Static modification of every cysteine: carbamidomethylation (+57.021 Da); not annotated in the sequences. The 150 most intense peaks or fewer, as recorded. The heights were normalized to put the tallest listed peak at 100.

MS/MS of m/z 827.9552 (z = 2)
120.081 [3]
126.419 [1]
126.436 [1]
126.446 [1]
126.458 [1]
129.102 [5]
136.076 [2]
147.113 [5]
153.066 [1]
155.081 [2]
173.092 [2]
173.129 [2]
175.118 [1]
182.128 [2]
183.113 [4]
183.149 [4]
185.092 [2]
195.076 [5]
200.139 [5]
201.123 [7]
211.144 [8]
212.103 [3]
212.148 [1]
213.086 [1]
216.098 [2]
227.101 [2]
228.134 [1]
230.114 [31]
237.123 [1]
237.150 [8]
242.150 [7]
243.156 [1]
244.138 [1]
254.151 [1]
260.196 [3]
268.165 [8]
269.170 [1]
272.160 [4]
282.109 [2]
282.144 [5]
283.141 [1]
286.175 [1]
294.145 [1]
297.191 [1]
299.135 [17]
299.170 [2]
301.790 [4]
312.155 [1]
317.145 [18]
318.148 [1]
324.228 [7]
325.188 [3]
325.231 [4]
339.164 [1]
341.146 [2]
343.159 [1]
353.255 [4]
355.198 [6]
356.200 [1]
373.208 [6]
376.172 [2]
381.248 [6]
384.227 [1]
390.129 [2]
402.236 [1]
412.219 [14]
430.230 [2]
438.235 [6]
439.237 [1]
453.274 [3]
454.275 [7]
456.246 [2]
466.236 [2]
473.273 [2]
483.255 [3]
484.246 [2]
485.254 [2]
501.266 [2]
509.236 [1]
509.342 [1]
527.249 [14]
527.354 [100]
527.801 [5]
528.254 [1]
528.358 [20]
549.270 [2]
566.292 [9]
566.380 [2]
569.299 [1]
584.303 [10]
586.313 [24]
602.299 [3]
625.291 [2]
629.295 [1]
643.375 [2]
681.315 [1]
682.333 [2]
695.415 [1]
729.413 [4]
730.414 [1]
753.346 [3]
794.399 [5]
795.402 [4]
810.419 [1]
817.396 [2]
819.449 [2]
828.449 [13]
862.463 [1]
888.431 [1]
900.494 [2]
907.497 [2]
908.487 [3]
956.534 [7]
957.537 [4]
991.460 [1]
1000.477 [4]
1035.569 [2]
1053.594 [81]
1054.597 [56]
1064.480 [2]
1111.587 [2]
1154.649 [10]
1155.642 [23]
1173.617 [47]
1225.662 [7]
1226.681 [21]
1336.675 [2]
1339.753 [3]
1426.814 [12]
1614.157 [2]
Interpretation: TQSLATPGGISDPGLIK
How sure: very strong
Not ruled out: none
Intensity explained: 59%
Bonds covered: 10 of 16
From protein: Vacuolar protein sorting-associated protein 1 (SMACR_04485, A0A8S8ZX08)
Location: 7-23
Protein's organism: Sordaria macrospora
Observed mass: 1653.896 Da
Termini: one end was not made by the enzyme
Order not shown by the fragments: T1-Q2, G8-I10, S11-D12, P13-L15
Explained peaks:
y1: 147.113
y2: 260.196
y5: 527.354
y7: 729.413
y10: 956.534
y11: 1053.594
y12: 1154.649
y13: 1225.662
b2: 230.114
b3: 317.145
b4: 430.230
b5: 501.266
y1-H2O: 129.102
y11-H2O: 1035.569
b2-H2O: 212.103
b2-NH3: 213.086
b3-H2O: 299.135
b4-H2O: 412.219
b5-H2O: 483.255
b5-NH3: 484.246
b6-H2O: 584.303
b7-NH3: 682.333
b10-H2O: 908.487
a4: 402.236
a5: 473.273
precursor-NH3^2: 819.449
internal PG: 155.081
internal AT: 173.092
internal SL-CO: 173.129
internal SL-H2O: 183.113
internal SL: 201.123
internal QS: 216.098
internal GGI: 228.134
internal SLA-H2O: 254.151
internal PGL: 268.165
internal SLA: 272.160
internal LAT: 286.175
internal PGGI: 325.188
internal SLAT: 373.208
internal PGLI: 381.248
internal PGGISD: 527.249
internal PGL 13C: 269.170
b3 13C: 318.148
internal PGGISD 13C: 528.254
y5 13C: 528.358
y7 13C: 730.414
y10 13C: 957.537
y11 13C: 1054.597

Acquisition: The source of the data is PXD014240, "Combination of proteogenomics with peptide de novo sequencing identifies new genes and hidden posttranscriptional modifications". The sample is from Sordaria macrospora. The enzyme used for digestion was trypsin.